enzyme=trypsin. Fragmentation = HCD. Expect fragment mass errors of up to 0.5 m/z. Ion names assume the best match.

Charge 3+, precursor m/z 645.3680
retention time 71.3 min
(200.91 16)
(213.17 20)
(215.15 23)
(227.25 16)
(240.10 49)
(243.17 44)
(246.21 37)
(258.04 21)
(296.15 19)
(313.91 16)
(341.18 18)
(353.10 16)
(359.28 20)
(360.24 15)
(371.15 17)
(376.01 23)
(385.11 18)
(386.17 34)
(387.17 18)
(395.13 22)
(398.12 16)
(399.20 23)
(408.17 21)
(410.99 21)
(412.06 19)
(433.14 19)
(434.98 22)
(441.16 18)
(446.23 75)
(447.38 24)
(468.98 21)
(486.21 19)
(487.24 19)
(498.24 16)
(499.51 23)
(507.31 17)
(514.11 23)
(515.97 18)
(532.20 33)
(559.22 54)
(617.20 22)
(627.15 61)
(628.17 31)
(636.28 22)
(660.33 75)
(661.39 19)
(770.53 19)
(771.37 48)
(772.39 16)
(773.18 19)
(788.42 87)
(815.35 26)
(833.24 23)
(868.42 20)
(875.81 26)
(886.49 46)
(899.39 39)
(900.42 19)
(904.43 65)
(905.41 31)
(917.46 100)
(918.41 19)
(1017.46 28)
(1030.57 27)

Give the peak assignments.
y2 +VK = 246.21, y3 +L = 359.28, y4 +S = 446.23, y5 +I = 559.22, y6 +T = 660.33, y7 +Q = 788.42, y8 +E = 917.46, y9 +L = 1030.57, y9 2+ = 515.97, b2 +EK = 258.04, b3 +L = 371.15, b4 +D = 486.21, b8 = 904.43, b9 +L = 1017.46, y3-H2O = 341.18, y7-NH3 = 771.37, b2-H2O = 240.10, b7-H2O = 815.35, y4 isotope = 447.38, y6 isotope = 661.39, y7-NH3 isotope = 772.39, b8 isotope = 905.41, y8 isotope = 918.41

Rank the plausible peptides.
EKLDFLSALEQTISLVK
P(correct): 0.99